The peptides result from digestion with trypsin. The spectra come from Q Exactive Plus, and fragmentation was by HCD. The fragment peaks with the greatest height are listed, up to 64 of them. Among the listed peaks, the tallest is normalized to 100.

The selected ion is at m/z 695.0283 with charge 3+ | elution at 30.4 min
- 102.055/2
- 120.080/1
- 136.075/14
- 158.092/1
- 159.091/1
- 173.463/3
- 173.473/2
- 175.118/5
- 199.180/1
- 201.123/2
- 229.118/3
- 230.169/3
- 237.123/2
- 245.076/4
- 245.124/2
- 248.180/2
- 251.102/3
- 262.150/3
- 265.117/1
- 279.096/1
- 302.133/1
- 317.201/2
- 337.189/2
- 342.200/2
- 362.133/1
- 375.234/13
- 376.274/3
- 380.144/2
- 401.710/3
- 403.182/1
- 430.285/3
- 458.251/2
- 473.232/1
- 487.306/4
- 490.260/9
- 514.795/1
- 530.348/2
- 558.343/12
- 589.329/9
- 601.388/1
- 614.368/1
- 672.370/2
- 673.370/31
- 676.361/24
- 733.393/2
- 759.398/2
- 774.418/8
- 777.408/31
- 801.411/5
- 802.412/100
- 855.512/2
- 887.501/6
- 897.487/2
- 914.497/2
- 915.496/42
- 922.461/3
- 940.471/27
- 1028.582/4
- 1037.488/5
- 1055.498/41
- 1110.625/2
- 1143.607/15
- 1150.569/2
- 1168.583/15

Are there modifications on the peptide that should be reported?
Yes, this peptide has a TMT 6/10/11-plex tag on the N-terminus.

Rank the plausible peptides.
[TMT6plex]-SLGADEIIDYTSVDLSR (99%)

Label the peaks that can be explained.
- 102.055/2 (E immonium)
- 120.080/1 (n/a)
- 136.075/14 (Y immonium)
- 158.092/1 (y1-17)
- 159.091/1 (n/a)
- 173.463/3 (n/a)
- 173.473/2 (n/a)
- 175.118/5 (y1)
- 199.180/1 (n/a)
- 201.123/2 (internal LS)
- 229.118/3 (internal ID)
- 230.169/3 (intact tag)
- 237.123/2 (y4-17^2)
- 245.076/4 (internal DE)
- 245.124/2 (y2-17)
- 248.180/2 (n/a)
- 251.102/3 (internal DY-28)
- 262.150/3 (y2)
- 265.117/1 (internal YT)
- 279.096/1 (internal DY)
- 302.133/1 (internal SVD)
- 317.201/2 (b1)
- 337.189/2 (n/a)
- 342.200/2 (internal IID)
- 362.133/1 (internal DYT-18)
- 375.234/13 (y3)
- 376.274/3 (n/a)
- 380.144/2 (internal DYT)
- 401.710/3 (n/a)
- 403.182/1 (internal TSVD)
- 430.285/3 (b2)
- 458.251/2 (n/a)
- 473.232/1 (y4-17)
- 487.306/4 (b3)
- 490.260/9 (y4)
- 514.795/1 (n/a)
- 530.348/2 (a4)
- 558.343/12 (b4)
- 589.329/9 (y5)
- 601.388/1 (n/a)
- 614.368/1 (n/a)
- 672.370/2 (n/a)
- 673.370/31 (b5)
- 676.361/24 (y6)
- 733.393/2 (n/a)
- 759.398/2 (y7-18)
- 774.418/8 (a6)
- 777.408/31 (y7)
- 801.411/5 (n/a)
- 802.412/100 (b6)
- 855.512/2 (n/a)
- 887.501/6 (a7)
- 897.487/2 (b7-18)
- 914.497/2 (n/a)
- 915.496/42 (b7)
- 922.461/3 (y8-18)
- 940.471/27 (y8)
- 1028.582/4 (b8)
- 1037.488/5 (y9-18)
- 1055.498/41 (y9)
- 1110.625/2 (n/a)
- 1143.607/15 (b9)
- 1150.569/2 (y10-18)
- 1168.583/15 (y10)

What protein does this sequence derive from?
Enoyl reductase (ER) domain-containing protein (CTHT_0031730, G0S4U7, Chaetomium thermophilum), residues 193 to 209.